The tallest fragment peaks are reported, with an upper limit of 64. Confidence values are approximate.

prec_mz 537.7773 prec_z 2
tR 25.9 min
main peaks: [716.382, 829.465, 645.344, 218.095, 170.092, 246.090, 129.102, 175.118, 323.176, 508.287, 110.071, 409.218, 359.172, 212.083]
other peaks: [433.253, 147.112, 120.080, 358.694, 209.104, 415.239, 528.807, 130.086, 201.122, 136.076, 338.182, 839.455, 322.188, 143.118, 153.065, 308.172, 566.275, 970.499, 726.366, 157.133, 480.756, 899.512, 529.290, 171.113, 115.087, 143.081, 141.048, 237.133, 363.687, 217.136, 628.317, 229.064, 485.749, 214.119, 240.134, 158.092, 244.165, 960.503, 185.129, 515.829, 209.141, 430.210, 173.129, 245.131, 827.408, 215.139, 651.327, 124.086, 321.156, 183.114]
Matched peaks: immonium H (110.07); immonium Y (136.08); internal VA-CO (143.12); internal LA-CO (157.13); y1-NH3 (158.09); internal VA (171.11); y1 (175.12); internal LA (185.13); internal AH (209.10); internal HV-CO (209.14); internal ML-CO (217.14); a2 (218.10); b2-NH3 (229.06); internal HV (237.13); internal ML (245.13); b2 (246.09); internal AHV (308.17); y2-NH3 (321.16); internal LAH (322.19); y5^2 (323.18); y2 (338.18); y6^2 (358.69); b3 (359.17); y3 (409.22); y7^2 (415.24); b4 (430.21); y8^2 (480.76); y4 (508.29); y5-NH3 (628.32); y5 (645.34); y6 (716.38); y7 (829.47); y8 (960.50)
Best candidate: NMLAHVAYR (near certain, 99%)
PTMs: none; Formula: C47H75N15O12S; Monoisotopic mass: 1073.5440 Da; Share of listed intensity explained: 66%; Cleavages seen: 8 of 8; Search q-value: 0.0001; Order not shown by the fragments: none

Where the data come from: Protein digestion was performed with trypsin. The mass spectrometer used was Orbitrap Exploris 480, with HCD as the fragmentation method.